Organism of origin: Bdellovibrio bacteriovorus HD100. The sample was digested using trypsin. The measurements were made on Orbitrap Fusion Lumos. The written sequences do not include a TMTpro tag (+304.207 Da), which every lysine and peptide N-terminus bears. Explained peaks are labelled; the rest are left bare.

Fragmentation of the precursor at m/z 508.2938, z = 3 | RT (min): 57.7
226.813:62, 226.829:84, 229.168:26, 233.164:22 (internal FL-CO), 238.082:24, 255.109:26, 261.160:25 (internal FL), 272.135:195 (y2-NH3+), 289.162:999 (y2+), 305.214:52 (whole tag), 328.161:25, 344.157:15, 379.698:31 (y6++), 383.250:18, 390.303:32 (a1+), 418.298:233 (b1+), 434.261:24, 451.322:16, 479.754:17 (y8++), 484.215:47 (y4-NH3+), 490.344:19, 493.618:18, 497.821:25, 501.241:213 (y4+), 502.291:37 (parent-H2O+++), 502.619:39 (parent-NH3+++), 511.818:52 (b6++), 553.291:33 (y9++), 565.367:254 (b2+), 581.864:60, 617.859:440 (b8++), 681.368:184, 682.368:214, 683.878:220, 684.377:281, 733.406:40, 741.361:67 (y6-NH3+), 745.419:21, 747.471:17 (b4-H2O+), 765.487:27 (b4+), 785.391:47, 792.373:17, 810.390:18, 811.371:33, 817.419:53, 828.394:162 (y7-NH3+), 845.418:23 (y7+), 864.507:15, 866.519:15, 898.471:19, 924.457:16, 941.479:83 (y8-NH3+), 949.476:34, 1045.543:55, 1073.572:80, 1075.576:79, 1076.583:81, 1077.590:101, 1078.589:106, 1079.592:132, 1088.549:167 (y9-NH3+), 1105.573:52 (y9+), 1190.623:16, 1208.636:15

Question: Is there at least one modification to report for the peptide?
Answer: Nope.

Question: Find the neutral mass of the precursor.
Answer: It is 1521.860 Da, since (m/z − 1.00728) × 3 gives that value.

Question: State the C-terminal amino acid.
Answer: The residue is arginine (R).

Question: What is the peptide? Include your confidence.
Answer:
1) IFLSTRPDNR (99%)